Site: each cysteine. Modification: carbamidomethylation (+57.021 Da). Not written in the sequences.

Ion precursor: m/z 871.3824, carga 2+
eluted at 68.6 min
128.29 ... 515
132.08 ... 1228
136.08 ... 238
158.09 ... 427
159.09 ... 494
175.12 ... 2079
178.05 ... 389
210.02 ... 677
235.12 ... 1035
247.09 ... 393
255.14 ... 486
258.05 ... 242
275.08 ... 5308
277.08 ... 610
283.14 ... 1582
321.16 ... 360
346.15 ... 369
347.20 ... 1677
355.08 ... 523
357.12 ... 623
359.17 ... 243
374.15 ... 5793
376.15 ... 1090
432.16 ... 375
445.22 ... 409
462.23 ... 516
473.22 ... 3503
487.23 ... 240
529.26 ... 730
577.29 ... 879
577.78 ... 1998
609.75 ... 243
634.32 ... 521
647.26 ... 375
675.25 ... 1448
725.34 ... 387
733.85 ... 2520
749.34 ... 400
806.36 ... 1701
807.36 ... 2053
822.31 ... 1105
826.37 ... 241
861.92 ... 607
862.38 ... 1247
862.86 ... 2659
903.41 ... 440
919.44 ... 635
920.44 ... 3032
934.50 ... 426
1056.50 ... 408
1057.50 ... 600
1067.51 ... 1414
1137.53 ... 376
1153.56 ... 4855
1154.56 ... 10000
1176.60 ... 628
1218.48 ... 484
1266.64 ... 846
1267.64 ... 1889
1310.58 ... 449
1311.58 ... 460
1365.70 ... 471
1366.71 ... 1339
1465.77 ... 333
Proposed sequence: CDRNEFPGNQWYR
Match confidence: almost certain, 99%
Modifications: only the fixed ones | Molecular formula: C75H104N24O23S | Error: +4.3 ppm | Matched intensity: 28% | Cleavages seen: 6 of 12 | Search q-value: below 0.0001 | Source protein: UMOD/GP2/OIT3-like D8C domain-containing protein (NEMVEDRAFT_v1g239786, A7RPI5) | Organism: Nematostella vectensis | Precursor neutral mass: 1740.750 Da
Explained peaks:
y1	175.12
y7	920.44
y8	1067.51
y10	1310.58
y11 2+	733.85
b3	432.16
b5	675.25
b6	822.31
b10	1218.48
b10 2+	609.75
y1-NH3	158.09
y2-NH3	321.16
y5-NH3	749.34
y6-NH3	806.36
y7-NH3	903.41
y11-NH3 2+	725.34
b2-H2O	258.05
a5	647.26
parent-H2O 2+	862.38
parent-NH3 2+	862.86
immonium Y	136.08
immonium W	159.09
y10 isotope	1311.58

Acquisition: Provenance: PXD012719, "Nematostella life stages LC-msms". Material from Nematostella vectensis was analysed. Proteolysis was carried out with trypsin. The fragmentation method was HCD, and the measurements were made on Q Exactive.